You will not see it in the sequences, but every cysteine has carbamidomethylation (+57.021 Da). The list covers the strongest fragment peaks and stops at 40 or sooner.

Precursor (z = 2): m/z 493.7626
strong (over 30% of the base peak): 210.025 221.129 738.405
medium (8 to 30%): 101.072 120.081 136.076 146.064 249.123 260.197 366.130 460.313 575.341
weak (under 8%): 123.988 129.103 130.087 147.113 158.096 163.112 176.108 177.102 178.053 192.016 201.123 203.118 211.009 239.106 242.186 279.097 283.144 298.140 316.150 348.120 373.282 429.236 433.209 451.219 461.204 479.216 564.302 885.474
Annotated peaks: 147.113 y1, 260.197 y2, 373.282 y3, 460.313 y4, 575.341 y5, 738.405 y6, 885.474 y7, 249.123 b2, 129.103 y1-H2O, 130.087 y1-NH3, 242.186 y2-H2O, 221.129 a2, 201.123 internal SL, 279.097 internal YD, 298.140 internal DSL-H2O, 316.150 internal DSL, 348.120 internal YDS-H2O, 366.130 internal YDS, 429.236 internal DSLL, 479.216 internal YDSL, 120.081 imm(F), 136.076 imm(Y)
Sequences that fit:
#1 TFYDSLLK (confidence 99%)
Precursor mass error: -1.4 ppm | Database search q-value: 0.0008 | Precursor neutral mass: 985.511 Da | Order not shown by the fragments: none

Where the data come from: The digesting enzyme was trypsin. Fragmentation: HCD; instrument: Q Exactive.